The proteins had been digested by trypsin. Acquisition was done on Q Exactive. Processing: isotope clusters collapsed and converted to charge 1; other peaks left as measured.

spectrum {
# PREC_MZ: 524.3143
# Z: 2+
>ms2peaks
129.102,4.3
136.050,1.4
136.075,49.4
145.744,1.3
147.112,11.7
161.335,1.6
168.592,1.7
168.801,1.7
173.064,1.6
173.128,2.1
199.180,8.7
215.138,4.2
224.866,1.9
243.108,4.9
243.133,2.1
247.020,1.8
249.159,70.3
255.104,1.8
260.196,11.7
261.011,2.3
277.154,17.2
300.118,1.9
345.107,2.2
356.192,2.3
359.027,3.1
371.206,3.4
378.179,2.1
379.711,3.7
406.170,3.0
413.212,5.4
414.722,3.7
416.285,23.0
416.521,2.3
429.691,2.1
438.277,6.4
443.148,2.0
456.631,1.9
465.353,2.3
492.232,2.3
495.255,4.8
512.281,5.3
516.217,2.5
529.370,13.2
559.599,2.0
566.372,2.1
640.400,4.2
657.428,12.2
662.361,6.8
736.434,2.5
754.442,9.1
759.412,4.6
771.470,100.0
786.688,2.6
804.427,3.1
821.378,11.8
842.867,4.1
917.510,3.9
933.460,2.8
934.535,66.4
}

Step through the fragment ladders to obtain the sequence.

Converting the precursor at m/z 524.3143 (2+) to neutral mass gives 1046.614 Da.

y series read C-terminus first; origin at water plus a proton (19.018):
y1 147.112: +128.094 = K
y2 260.196: +113.084 = L/I
y(n) 416.285: +156.089 = possibly R, or G + V (order not shown)
y(n) 529.370: +113.085 = L/I
y(n) 657.428: +128.058 = Q
y(n) 771.470: +114.042 = N
y(n) 934.535: +163.065 = Y
Mass difference, last y ion to MH+: 113.09 = L/I

So far the sequence reads LYNQL{156.089}LK, with masses in place of the unread parts. I and L are not distinguished.

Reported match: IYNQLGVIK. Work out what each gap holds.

The gap of 156.089 is GV, calculated 156.090.
Whole peptide: calculated 1046.612 Da, measured 1046.614.

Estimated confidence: almost certain
Identified fragments: y1 = 147.112 | y2 = 260.196 | y4 = 416.285 | y5 = 529.370 | y6 = 657.428 | y7 = 771.470 | y8 = 934.535 | b2 = 277.154 | y1-H2O = 129.102 | y6-NH3 = 640.400 | y7-NH3 = 754.442 | y8-NH3 = 917.510 | a2 = 249.159 | int NQ = 243.108 | int NQL = 356.192 | int YNQ = 406.170 | int NQLG = 413.212 | immonium Y = 136.075